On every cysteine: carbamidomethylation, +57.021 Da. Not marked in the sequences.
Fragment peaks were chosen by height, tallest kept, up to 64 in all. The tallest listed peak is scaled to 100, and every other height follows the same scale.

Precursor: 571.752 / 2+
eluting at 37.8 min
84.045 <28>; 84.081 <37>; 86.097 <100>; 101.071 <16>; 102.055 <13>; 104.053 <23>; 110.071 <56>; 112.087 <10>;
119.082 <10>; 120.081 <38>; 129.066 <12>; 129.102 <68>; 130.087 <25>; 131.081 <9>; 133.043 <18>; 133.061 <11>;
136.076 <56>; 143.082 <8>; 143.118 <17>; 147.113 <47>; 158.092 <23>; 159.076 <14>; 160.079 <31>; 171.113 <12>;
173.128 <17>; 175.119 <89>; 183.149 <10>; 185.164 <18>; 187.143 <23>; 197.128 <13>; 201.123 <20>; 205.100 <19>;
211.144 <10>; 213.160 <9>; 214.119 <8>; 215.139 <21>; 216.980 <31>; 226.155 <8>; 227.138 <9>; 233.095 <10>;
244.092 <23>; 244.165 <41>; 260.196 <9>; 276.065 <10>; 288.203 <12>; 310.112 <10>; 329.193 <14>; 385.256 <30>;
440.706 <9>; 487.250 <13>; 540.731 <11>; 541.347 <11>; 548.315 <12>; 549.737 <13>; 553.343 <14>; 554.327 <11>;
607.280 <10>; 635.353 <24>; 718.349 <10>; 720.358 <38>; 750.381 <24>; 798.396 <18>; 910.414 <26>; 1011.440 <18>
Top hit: MTCDSYPIR
Reliability: 99%
Theoretical neutral mass: 1141.4896 Da; Intensity explained: 35%; Bond coverage: 8 of 8; Protein: Zinc finger CCCH-type antiviral protein 1 (Zc3hav1, Q3UPF5); Species: Mus musculus; Measured neutral mass: 1141.489 Da; Residues whose order the peaks leave open: none
What each peak is: 86.097 -> Imm-L/I, 104.053 -> Imm-M, 112.087 -> Imm-R-17, 133.043 -> Imm-C(cam), 136.076 -> Imm-Y, 158.092 -> y1-17, 175.119 -> y1, 205.100 -> a2, 233.095 -> b2, 288.203 -> y2, 385.256 -> y3, 548.315 -> y4, 635.353 -> y5, 750.381 -> y6, 910.414 -> y7, 1011.440 -> y8

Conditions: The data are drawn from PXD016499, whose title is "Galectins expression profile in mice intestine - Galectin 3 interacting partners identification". The sample originates from Mus musculus. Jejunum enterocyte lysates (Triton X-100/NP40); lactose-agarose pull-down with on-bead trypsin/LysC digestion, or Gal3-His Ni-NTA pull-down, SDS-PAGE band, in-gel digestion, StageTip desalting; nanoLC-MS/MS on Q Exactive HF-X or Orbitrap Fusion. The sample: strain: C57BL/6; material: jejunum enterocytes. Cleaved with trypsin. MS/MS fragmentation: HCD.